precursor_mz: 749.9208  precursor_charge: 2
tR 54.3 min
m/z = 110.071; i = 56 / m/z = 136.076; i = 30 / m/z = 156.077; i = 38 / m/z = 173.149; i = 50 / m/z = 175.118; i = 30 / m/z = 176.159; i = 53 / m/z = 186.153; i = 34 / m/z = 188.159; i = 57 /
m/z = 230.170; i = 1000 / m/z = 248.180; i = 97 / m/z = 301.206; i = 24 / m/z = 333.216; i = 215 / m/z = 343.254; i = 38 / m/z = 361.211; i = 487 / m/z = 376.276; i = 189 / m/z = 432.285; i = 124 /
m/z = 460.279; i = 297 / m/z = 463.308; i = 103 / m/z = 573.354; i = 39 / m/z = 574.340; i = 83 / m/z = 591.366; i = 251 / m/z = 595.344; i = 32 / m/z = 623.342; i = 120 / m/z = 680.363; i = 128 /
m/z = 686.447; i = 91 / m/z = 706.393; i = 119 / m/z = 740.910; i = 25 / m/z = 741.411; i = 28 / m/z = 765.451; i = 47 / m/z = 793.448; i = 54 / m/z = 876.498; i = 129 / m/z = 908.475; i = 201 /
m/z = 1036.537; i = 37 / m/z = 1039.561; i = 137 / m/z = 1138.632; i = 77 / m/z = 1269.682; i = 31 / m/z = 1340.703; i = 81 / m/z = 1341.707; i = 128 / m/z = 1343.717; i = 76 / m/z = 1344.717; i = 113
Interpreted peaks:
376.28 y1+ +K[TMT6plex]
463.31 y2+ +S
591.37 y3+ +Q
706.39 y4+ +D
876.50 y6+ +GL
1039.56 y7+ +Y
1138.63 y8+ +V
361.21 b1+ +[TMT6plex]-M
460.28 b2+ +V
623.34 b3+ +Y
680.36 b4+ +G
793.45 b5+ +L
908.48 b6+ +D
1036.54 b7+ +Q
573.35 y3-H2O+
574.34 y3-NH3+
333.22 a1+
432.29 a2+
595.34 a3+
765.45 a5+
740.91 precursor-H2O++
741.41 precursor-NH3++
136.08 imm. Y
230.17 tag ion
Putative peptide: [TMT6plex]-MVYGLDQSK[TMT6plex] - 0.99
Monoisotopic mass: 1497.8267 Da
Cleavages seen: 8 of 8
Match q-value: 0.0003
Precursor neutral mass: 1497.827 Da

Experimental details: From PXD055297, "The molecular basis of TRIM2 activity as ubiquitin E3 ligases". The study's record names Homo sapiens and Mus musculus. Conditions of this sample: method: TMT isobaric labelling, high pH reversed-phase fractionation, nanoLC-MS/MS DDA; fraction: fraction 3. The digestion used trypsin. Fragmentation type: HCD.